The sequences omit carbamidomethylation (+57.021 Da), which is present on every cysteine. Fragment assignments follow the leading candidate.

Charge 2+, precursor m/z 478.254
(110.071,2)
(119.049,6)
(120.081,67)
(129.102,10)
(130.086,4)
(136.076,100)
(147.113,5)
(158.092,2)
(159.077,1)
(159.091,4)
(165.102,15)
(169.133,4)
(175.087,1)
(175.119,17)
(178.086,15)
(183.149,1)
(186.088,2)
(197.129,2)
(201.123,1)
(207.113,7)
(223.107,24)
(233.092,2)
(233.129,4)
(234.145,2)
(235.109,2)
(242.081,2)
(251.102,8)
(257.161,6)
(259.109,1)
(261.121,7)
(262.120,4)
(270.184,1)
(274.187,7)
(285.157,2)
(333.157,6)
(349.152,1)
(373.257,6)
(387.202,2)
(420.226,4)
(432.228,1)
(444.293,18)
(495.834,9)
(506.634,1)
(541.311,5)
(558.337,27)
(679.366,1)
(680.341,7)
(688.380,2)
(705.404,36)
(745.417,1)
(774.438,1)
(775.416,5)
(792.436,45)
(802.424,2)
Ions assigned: 175.119: y1 | 274.187: y2 | 373.257: y3 | 444.293: y4 | 558.337: y5 | 705.404: y6 | 792.436: y7 | 251.102: b2 | 158.092: y1-NH3 | 257.161: y2-NH3 | 541.311: y5-NH3 | 688.380: y6-NH3 | 775.416: y7-NH3 | 233.092: b2-H2O | 223.107: a2 | 186.088: internal-NA | 207.113: internal-SF-CO | 235.109: internal-SF | 262.120: internal-FN | 285.157: internal-NAV | 333.157: internal-FNA | 349.152: internal-SFN | 432.228: internal-FNAV | 120.081: imm. F | 136.076: imm. Y
Ranked matches:
1. YSFNAVVR (99%)
Modifications: none | Intensity explained: 77% | Bond coverage: 7 of 7 | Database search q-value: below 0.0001 | Stretches of unproven order: none

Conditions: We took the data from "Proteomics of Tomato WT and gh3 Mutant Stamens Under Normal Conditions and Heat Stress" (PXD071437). This sample is of Solanum lycopersicum origin. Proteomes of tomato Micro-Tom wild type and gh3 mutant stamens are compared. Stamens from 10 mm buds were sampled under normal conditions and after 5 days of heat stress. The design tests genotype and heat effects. Sample details: strain: Micro-Tom; material: stamens from 10 mm floral buds. The protein sample was treated with trypsin for digestion. Run on Q Exactive.